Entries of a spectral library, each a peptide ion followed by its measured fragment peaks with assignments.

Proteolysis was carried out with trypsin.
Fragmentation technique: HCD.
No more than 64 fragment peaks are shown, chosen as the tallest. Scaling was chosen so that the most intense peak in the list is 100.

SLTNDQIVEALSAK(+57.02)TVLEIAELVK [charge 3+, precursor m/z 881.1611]
147.113	9	y1
173.129	100	a2
186.124	9	?
201.123	46	b2
216.098	16	internal TN
244.093	14	internal DQ
246.182	15	y2
300.156	13	internal VEA
302.172	16	b3
314.171	8	internal EAL
331.125	21	internal TND
348.152	8	?
357.177	8	internal DQI
358.136	16	internal NDQ
359.266	13	y3
413.238	10	internal IVEA
442.159	8	?
445.173	8	?
459.183	13	internal TNDQ
471.221	8	internal NDQI
488.310	8	y4
531.238	12	b5
559.345	18	y5
572.269	10	?
588.312	14	?
624.261	12	?
642.275	10	b6-NH3
672.422	12	y6
687.383	14	?
729.430	13	y13++
785.977	13	y14++
786.456	24	?
801.473	16	y7
821.496	14	y15++
877.003	10	y16-H2O++
885.519	11	?
886.015	22	y16++
886.517	29	y16++ isotope
914.556	21	y8
935.550	44	y17++
992.095	19	y18++
992.594	26	y18++ isotope
1000.544	16	?
1013.623	19	y9
1047.598	10	y19-NH3++
1056.102	10	?
1056.618	13	?
1099.595	11	?
1113.623	9	y20++
1114.142	16	?
1114.661	43	y10
1186.618	30	?
1212.674	10	y22-NH3++
1213.664	12	?
1221.180	9	y22++
1222.172	14	?
1299.784	21	y11
1370.826	15	y12
1457.859	34	y13
1570.933	11	y14
1571.949	13	y14 isotope
1641.977	10	y15
1771.027	11	y16
1871.113	11	?
How sure: 90%

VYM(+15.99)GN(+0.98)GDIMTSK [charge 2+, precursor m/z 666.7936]
147.112	4	y1
149.044	4	?
155.081	3	?
156.077	24	?
167.055	7	?
185.165	3	?
200.102	3	?
205.063	3	?
213.159	7	?
225.042	12	?
226.118	12	?
230.080	8	?
235.144	26	a2
239.095	17	?
263.138	11	b2
269.160	21	?
285.010	13	?
287.208	4	?
298.139	4	?
299.062	8	?
299.172	11	?
311.105	4	?
315.165	25	?
316.212	12	?
319.198	9	?
341.019	5	?
355.070	22	?
359.028	100	?
380.194	3	?
385.133	3	?
397.182	3	?
398.240	20	?
402.234	4	?
410.172	4	b3
412.256	8	?
429.090	13	?
454.243	17	?
466.300	7	?
471.728	4	?
483.328	4	?
503.729	9	y10-CH4SO++
511.325	8	?
535.725	3	y10++
536.231	3	y10++ isotope
567.324	3	?
579.318	4	y5
585.264	9	?
631.372	8	?
657.850	3	?
658.331	9	?
687.366	3	?
751.372	10	y7
802.391	4	?
859.415	15	?
861.471	10	?
866.390	12	y8
905.390	3	y9-H2O
923.415	31	y9
932.501	3	?
942.454	9	?
1006.450	16	y10-CH4SO
1070.453	5	y10
1090.597	3	?
1272.593	3	?
How sure: 99%

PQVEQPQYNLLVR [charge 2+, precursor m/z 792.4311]
175.119	7	y1
183.113	4	?
198.123	11	a2
200.140	5	internal QV-CO
211.107	1	internal VE-H2O
226.118	72	b2
228.134	3	internal QV
229.118	1	internal VE
234.143	1	?
240.097	1	internal EQ-H2O
258.107	1	internal EQ
274.188	4	y2
280.163	1	?
297.192	1	a3
325.186	27	b3
337.149	6	?
339.166	1	internal QVE-H2O
340.151	1	?
357.176	6	internal QVE
387.272	3	y3
408.225	4	?
426.236	3	a4
437.203	1	b4-NH3
448.183	1	?
454.230	16	b4
471.254	5	?
483.215	1	?
500.354	1	y4
501.791	3	y8++
556.814	1	?
564.278	1	b5-H2O
565.264	4	b5-NH3
582.289	9	b5
614.401	4	y5
616.309	3	internal PQYNL
726.887	1	?
729.399	1	?
734.889	3	y12-H2O++
735.401	3	y12-NH3++
774.913	4	?
775.413	5	?
777.454	7	y6
784.421	3	?
861.395	1	?
905.520	4	y7
985.541	3	y8-NH3
1002.570	100	y8
1112.611	1	?
1113.612	8	y9-NH3
1130.398	1	?
1130.631	25	y9
1241.662	1	y10-H2O
1242.658	3	y10-NH3
1259.670	32	y10
1304.620	3	?
1341.720	4	y11-NH3
1358.434	1	?
1358.744	34	y11
1469.772	4	y12-NH3
1486.795	2	y12
1487.769	1	?
How sure: 99%

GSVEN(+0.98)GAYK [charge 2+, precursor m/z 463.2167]
141.102	3	?
145.051	1	?
145.060	16	b2
147.113	23	y1
159.113	22	internal SV-CO
166.060	9	?
171.113	2	?
173.056	2	internal N(+0.98)G
187.108	3	internal SV
192.491	1	?
198.123	9	?
199.180	2	?
201.123	13	internal VE-CO
212.118	7	?
223.063	3	?
226.118	25	b3-H2O
227.067	3	?
229.118	12	internal VE
244.093	13	internal N(+0.98)GA
244.129	3	b3
257.139	12	?
268.107	13	?
276.168	11	?
284.088	2	internal EN(+0.98)G-H2O
285.134	38	?
285.162	3	?
292.165	3	y2-H2O
293.114	2	?
294.150	2	?
294.180	6	?
299.061	4	?
302.097	4	internal EN(+0.98)G
310.175	44	y2
321.186	2	?
327.130	11	?
337.187	2	?
345.141	2	?
355.124	7	?
359.027	16	?
365.221	2	?
373.136	10	internal EN(+0.98)GA
380.232	2	?
381.213	3	y3
382.695	2	?
384.385	2	?
391.192	2	y7++
400.259	3	?
406.230	3	?
408.223	3	?
431.087	3	?
438.234	43	y4
448.217	2	?
454.212	2	prec-H2O++
508.204	4	?
513.271	2	?
544.309	8	?
553.261	60	y5
623.353	2	?
641.361	46	?
664.293	34	y6-H2O
682.303	100	y6
781.368	43	y7
826.386	3	?
How sure: 99%

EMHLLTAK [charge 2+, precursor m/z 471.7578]
145.096	3	internal TA-CO
147.102	4	?
147.113	75	y1
167.081	31	?
173.091	7	internal TA
175.119	4	?
185.092	50	?
187.143	5	internal LT-CO
195.077	3	?
197.127	3	internal LT-H2O
200.103	7	?
200.139	7	y2-H2O
201.087	5	?
215.084	5	?
215.139	5	internal LT
218.149	45	y2
223.155	15	internal HL-CO
233.094	30	a2
251.150	33	internal HL
252.079	4	?
268.162	3	?
269.106	7	internal MH
289.657	5	?
319.196	49	y3
327.893	3	?
328.221	4	internal LLT
341.716	100	y6++
346.224	7	?
352.143	18	?
360.915	14	?
364.234	15	internal HLL
378.923	16	?
380.138	95	b3-H2O
382.133	6	?
392.289	3	?
398.147	60	b3
406.717	5	?
407.233	9	y7++
414.274	5	y4-H2O
427.721	4	?
432.279	54	y4
447.275	7	?
462.750	44	prec-H2O++
463.251	44	prec-H2O++ isotope
465.228	13	?
493.223	60	b4-H2O
495.218	4	?
511.234	29	b4
518.308	5	?
535.341	4	?
536.322	13	?
537.475	4	?
545.365	76	y5
546.288	7	?
554.332	5	?
578.305	5	?
597.556	4	?
606.306	23	b5-H2O
624.316	15	b5
682.424	51	y6
689.342	20	?
702.376	14	?
707.357	19	b6-H2O
737.850	4	?
How sure: 99%